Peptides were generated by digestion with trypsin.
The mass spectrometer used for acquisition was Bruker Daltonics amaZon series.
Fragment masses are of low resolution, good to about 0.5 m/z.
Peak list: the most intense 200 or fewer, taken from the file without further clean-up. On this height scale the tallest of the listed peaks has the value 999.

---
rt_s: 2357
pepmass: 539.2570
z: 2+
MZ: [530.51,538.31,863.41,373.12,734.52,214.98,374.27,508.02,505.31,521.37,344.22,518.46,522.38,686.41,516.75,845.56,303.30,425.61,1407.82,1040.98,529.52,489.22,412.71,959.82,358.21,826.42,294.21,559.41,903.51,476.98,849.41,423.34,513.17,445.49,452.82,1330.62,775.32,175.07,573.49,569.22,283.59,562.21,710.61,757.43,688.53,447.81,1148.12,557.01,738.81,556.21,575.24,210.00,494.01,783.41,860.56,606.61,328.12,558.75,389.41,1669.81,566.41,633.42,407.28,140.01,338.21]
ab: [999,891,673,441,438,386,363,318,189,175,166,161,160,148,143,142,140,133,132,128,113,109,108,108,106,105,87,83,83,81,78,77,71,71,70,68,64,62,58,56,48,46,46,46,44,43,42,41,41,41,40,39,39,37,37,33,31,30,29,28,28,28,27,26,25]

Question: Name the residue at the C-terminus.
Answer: R, arginine.

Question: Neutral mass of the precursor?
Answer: 1076.499 Da, calculated as (m/z − 1.00728) × 2.

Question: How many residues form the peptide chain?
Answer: 9 residues long.

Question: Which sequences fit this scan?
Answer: TLETQMAQR 0.99

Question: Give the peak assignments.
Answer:
y1 175.07
y2 303.30
b3 344.22
y3 374.27
y7-H2O²⁺ 423.34
y8²⁺ 489.22
y4 505.31
p-H2O²⁺ 530.51
b5-NH3 556.21
b5 573.49
y5 633.42
b6-H2O 686.41
y6 734.52
b7-H2O 757.43
b7 775.32
y7 863.41
b8 903.51

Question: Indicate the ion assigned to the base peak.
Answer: What appears at m/z 530.51 is p-H2O²⁺, namely the whole peptide after loss of water.

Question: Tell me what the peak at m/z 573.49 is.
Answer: That peak, m/z 573.49, is b5: the first 5 residues (TLETQ), charge 1+.

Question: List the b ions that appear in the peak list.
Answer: b3, b5, b7 and b8.